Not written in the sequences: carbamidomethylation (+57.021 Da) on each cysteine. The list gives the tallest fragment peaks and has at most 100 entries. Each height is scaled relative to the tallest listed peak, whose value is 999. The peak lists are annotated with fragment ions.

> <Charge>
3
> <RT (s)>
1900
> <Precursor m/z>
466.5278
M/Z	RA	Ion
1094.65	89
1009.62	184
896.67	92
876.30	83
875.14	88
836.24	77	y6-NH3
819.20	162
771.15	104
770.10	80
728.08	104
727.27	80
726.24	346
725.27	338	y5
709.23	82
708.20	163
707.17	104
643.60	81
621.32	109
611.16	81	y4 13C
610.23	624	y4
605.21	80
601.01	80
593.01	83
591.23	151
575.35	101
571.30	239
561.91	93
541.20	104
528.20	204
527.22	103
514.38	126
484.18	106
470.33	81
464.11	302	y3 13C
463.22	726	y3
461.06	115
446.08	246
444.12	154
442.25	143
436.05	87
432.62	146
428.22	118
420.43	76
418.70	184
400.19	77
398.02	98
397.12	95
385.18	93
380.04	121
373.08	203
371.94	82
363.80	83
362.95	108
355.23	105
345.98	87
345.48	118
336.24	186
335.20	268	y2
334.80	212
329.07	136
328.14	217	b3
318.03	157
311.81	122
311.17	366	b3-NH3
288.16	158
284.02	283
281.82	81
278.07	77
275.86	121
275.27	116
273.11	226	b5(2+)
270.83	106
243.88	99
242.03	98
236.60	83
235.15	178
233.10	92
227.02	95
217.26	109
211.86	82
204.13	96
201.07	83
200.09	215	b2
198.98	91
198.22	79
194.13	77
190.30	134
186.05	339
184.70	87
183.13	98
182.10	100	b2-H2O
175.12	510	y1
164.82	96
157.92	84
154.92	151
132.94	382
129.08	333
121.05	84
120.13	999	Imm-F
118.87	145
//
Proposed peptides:
- QAQCGQDFQCR [very high, 99%]
Mods: only the fixed ones; Formula: C54H84N20O20S2; Calculated monoisotopic mass: 1396.5612 Da; Intensity explained: 31%; Backbone bonds with an ion: 8 of 10; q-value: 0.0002; From protein: Complement component C8 alpha chain (C8a, Q8K182); Residues: 93-103; Neutral mass: 1396.562 Da; Order taken from the database: Q1-A2, C4-G5

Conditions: The sample originates from Mus musculus. The peptides come from proteins digested with trypsin. The fragment scans are low resolution (about ±0.5 m/z).